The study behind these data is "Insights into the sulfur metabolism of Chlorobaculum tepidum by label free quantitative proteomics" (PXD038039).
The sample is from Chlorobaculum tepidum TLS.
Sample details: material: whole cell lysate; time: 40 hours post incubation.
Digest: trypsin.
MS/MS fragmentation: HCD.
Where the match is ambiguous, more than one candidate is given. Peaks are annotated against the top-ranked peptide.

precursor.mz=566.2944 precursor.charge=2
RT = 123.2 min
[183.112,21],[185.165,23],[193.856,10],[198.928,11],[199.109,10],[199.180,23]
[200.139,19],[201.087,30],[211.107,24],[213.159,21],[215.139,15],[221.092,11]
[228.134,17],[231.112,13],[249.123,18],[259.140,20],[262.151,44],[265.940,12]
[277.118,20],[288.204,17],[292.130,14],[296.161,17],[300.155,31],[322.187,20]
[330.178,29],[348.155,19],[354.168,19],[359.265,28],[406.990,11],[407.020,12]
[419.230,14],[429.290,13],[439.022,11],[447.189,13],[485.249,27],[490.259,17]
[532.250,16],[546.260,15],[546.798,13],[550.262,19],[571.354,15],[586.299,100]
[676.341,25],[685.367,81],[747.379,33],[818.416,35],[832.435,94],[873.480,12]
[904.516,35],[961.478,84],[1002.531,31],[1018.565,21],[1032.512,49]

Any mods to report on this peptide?
No, none.

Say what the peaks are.
y(2) 262.151
y(4) 490.259
y(5) 676.341
y(6) 747.379
y(7) 818.416
y(9) 1002.531
b(2) 201.087
b(3)-H2O 296.161

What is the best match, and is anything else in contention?
1. EALAAWLDSR (0.98)
Probably co-isolated: VAEFVTYFR, 2+, precursor 566.30. Ions: b(3) 300.155, y(2) 322.187, y(3) 485.249, y(4) 586.299, y(5) 685.367, y(6) 832.435, y(7) 961.478, y(8) 1032.512